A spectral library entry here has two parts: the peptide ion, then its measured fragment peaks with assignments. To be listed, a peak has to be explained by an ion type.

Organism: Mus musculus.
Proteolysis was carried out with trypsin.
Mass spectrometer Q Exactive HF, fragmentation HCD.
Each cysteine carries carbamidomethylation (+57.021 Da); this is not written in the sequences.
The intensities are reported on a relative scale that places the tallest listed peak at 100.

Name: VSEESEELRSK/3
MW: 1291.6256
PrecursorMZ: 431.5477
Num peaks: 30
102.055 38 immonium E
129.102 60 y_1-H2O
130.086 25 y_1-NH3
147.112 37 y_1
159.112 50 a_2
187.107 32 b_2
189.086 79 internal-SE-CO
199.071 21 internal-SE-H2O
217.081 96 internal-SE
231.096 14 internal-EE-CO
234.145 17 y_2
241.080 15 internal-EE-H2O
259.091 14 internal-EE
328.113 17 internal-SEE-H2O
346.123 22 internal-SEE
390.245 22 y_3
424.725 26 y_7 2+
480.242 52 y_8-H2O 2+
489.245 28 y_8 2+
503.328 43 y_4
544.763 46 y_9-H2O 2+
553.770 26 y_9 2+
588.281 13 y_10-H2O 2+
597.283 100 y_10 2+
632.372 54 y_5
761.411 36 y_6
848.446 89 y_7
959.472 13 y_8-H2O
960.458 12 y_8-NH3
977.485 61 y_8
How sure: very high

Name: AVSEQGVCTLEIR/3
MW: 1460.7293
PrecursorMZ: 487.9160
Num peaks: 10
133.043 31 immonium C(cam)
143.118 100 a_2
171.113 30 b_2
175.119 63 y_1
288.203 52 y_2
417.246 39 y_3
530.330 37 y_4
631.376 55 y_5
791.407 77 y_6
947.493 20 y_8
How sure: very high

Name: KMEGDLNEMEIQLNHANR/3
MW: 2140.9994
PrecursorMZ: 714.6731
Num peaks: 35
175.119 15 y_1
242.149 10 internal-IQ
244.092 9 internal-NE
249.132 10 y_4 2+
260.142 10 b_2
261.089 11 internal-ME
289.161 18 y_2
360.198 36 y_3
362.694 8 y_6 2+
418.214 11 y_7-NH3 2+
459.201 9 b_8 2+
497.257 40 y_4
561.231 12 b_5
594.275 9 y_5-NH3
611.299 77 y_5
674.315 14 b_6
708.998 14 p-NH3 3+
724.383 83 y_6
771.334 9 b_7-NH3
788.355 20 b_7
791.388 10 y_13 2+
835.415 23 y_7-NH3
852.439 100 y_7
900.375 10 b_8-NH3
917.403 55 b_8
965.525 55 y_8
1007.456 13 y_17 2+
1048.442 25 b_9
1094.563 47 y_9
1160.460 9 b_10-NH3
1177.480 51 b_10
1225.606 27 y_10
1290.570 18 b_11
1354.641 15 y_11
1468.688 8 y_12
How sure: very high

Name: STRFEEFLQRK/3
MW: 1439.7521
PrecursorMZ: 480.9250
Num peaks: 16
102.055 27 immonium E
120.081 100 immonium F
129.102 27 y_1-H2O
130.086 16 y_1-NH3
147.113 26 y_1
272.682 12 y_4 2+
346.218 17 y_5 2+
414.245 10 y_3-NH3
431.272 67 y_3
544.356 63 y_4
593.303 11 a_5
621.300 40 b_5
691.428 28 y_5
722.347 12 a_6
750.342 81 b_6
897.410 31 b_7
How sure: very high

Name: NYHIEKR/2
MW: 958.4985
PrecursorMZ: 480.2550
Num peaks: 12
84.082 53 immonium K-NH3
86.097 35 immonium L/I
110.072 69 immonium H
136.076 34 immonium Y
175.120 51 y_1
250.119 74 a_2
303.215 62 y_2
341.702 100 y_5 2+
415.176 25 b_3
432.256 27 y_3
545.344 68 y_4
682.402 71 y_5
How sure: very high